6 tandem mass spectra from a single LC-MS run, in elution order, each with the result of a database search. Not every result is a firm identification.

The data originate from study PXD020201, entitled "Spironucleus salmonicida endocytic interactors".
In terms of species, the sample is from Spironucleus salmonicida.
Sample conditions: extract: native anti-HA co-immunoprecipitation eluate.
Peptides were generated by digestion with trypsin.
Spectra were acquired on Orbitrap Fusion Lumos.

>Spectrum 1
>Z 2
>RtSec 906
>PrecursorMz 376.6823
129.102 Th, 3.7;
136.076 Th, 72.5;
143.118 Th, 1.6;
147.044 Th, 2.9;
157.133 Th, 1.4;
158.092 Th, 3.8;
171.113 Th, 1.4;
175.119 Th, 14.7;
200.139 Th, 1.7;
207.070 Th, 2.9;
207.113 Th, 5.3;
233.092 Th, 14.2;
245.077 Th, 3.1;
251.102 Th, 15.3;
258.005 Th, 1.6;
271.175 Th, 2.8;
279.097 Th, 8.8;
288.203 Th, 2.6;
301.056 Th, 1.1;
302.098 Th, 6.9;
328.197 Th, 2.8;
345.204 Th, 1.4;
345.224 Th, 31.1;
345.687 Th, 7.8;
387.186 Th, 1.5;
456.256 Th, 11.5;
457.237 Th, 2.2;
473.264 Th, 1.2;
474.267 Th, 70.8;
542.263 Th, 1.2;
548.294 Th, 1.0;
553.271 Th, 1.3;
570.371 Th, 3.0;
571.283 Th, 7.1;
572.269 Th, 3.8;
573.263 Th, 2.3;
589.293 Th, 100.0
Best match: unassigned

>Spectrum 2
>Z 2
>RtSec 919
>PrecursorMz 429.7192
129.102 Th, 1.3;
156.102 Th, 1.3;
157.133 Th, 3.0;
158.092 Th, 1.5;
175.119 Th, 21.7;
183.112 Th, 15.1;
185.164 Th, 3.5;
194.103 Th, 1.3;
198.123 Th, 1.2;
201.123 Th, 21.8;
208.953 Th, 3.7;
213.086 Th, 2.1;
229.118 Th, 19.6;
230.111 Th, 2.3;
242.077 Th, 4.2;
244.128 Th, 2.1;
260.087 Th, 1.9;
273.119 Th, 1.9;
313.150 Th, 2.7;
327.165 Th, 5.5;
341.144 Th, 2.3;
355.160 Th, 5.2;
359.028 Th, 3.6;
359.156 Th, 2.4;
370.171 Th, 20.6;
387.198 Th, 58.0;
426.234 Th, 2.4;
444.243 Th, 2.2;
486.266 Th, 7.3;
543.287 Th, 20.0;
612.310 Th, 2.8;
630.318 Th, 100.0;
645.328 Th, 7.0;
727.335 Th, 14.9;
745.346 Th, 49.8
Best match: no peptide assigned

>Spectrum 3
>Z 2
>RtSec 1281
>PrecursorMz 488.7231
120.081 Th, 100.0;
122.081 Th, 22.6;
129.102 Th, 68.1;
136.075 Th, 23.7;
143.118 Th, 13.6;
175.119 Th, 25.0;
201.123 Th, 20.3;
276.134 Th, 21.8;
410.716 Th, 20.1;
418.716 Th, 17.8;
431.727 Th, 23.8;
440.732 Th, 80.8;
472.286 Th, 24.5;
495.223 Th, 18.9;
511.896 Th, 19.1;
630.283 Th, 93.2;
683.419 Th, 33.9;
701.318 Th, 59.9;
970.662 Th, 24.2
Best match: unassigned

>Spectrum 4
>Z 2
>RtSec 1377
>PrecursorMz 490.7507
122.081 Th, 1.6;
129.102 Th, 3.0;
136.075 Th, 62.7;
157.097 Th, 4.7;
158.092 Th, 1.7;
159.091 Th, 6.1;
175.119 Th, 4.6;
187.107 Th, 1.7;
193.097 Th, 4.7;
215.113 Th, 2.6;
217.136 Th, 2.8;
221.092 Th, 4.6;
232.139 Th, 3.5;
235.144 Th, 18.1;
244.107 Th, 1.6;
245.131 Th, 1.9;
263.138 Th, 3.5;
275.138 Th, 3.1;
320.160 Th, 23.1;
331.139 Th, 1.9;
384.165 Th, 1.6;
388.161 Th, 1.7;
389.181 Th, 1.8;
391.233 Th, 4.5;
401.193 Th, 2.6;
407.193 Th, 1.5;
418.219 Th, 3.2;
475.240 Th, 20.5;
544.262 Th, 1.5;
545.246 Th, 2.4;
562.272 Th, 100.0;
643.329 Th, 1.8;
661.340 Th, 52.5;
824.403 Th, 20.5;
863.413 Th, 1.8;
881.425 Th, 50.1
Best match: none found

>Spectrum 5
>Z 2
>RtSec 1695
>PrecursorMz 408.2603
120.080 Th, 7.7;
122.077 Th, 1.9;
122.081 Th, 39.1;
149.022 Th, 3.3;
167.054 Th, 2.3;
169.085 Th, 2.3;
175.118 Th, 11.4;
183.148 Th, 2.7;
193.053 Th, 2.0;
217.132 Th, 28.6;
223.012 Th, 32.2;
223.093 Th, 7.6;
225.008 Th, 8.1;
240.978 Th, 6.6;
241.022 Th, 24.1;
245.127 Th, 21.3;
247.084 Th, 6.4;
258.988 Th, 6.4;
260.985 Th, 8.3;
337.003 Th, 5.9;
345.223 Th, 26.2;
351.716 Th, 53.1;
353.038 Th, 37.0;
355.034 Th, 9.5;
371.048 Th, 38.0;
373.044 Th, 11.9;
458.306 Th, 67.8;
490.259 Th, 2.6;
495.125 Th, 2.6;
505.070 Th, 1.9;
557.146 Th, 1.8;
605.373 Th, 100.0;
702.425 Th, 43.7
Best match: IPFIAVR
P(correct): 90%
Share of listed intensity explained: 58%
Taxon: Spironucleus salmonicida
Order not fixed by the main ion series: A5-V6
Peak identities:
  120.08 immonium F
  175.12 y1
  183.15 a2
  217.13 int PF-CO
  245.13 int PF
  345.22 y3
  351.72 y6(2+)
  458.31 y4
  605.37 y5
  702.43 y6

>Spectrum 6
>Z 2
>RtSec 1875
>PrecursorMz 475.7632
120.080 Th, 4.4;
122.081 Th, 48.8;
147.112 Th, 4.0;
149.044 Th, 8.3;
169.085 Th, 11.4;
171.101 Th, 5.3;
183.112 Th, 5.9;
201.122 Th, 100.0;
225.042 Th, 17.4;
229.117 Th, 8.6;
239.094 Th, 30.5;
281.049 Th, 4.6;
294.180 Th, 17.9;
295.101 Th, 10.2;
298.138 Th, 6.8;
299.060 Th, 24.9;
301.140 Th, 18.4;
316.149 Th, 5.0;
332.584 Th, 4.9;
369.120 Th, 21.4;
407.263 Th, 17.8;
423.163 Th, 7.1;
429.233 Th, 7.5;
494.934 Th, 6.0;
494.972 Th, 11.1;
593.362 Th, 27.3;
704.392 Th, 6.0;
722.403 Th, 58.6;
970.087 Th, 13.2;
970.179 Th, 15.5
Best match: DLESVLFK
P(correct): 85%
Share of listed intensity explained: 50%
Taxon: Spironucleus salmonicida
Order not fixed by the main ion series: D1-L2, S4-V5
Peak identities:
  120.08 immonium F
  147.11 y1
  201.12 a2
  229.12 b2
  294.18 y2
  298.14 int ESV-H2O
  316.15 int ESV
  407.26 y3
  429.23 int LESV
  593.36 y5
  704.39 y6-H2O
  722.40 y6